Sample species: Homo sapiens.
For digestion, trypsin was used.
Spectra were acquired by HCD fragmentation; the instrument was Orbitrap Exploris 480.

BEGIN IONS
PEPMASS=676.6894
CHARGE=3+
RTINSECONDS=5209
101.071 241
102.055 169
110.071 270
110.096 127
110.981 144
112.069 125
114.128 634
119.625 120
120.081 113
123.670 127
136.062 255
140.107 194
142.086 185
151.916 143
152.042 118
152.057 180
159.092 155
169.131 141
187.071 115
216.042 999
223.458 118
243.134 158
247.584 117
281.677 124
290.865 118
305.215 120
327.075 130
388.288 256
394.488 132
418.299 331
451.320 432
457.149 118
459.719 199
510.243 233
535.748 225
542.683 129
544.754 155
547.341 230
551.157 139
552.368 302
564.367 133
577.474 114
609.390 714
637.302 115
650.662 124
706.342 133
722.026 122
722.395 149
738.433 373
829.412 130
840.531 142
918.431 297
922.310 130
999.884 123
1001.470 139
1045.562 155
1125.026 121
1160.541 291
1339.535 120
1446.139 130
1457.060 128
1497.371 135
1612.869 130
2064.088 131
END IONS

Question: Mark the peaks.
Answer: y1 at 451.320, y2 at 552.368, y3 at 609.390, y4 at 738.433, b1 at 418.299, b2 at 547.341, b4 at 918.431, b5-H2O at 1001.470, imm Q at 101.071, imm E at 102.055, imm Y(ph) at 216.042, whole tag at 305.215

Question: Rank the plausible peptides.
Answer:
#1 (tmtpro)-LEQY(ph)TSAIEGTK(tmtpro) (prob. 99%)